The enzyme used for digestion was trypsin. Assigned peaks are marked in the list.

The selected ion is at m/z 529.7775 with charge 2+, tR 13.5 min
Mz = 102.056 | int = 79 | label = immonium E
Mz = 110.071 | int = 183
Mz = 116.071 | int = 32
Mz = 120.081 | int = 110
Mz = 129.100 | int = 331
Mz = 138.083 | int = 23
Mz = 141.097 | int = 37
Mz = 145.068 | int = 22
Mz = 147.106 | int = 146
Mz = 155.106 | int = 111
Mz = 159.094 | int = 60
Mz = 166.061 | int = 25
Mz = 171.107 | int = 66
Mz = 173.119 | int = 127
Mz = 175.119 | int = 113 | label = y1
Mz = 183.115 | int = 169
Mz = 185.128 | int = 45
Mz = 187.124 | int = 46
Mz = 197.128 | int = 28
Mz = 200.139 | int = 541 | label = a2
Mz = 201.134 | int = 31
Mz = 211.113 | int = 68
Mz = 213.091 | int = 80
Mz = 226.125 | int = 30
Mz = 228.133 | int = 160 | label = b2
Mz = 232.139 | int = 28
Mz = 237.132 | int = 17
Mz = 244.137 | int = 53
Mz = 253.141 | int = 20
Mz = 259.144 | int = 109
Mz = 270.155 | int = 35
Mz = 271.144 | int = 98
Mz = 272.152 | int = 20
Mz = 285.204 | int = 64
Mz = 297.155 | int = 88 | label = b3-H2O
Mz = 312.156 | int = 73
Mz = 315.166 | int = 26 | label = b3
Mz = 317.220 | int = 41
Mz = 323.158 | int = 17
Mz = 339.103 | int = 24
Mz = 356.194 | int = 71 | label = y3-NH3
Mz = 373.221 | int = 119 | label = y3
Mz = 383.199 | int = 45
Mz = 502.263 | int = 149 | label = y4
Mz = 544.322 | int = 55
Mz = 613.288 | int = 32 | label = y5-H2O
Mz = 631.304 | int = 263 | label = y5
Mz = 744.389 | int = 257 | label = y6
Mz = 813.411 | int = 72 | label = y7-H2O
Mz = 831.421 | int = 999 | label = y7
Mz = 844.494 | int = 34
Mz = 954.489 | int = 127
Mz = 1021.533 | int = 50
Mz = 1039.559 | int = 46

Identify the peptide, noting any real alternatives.
NLSIEEPTR [firm, 99%]

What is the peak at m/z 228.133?
The ion observed at m/z 228.133 is b2. It represents the first 2 residues (NL), charge 1+.

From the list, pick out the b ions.
b2 and b3.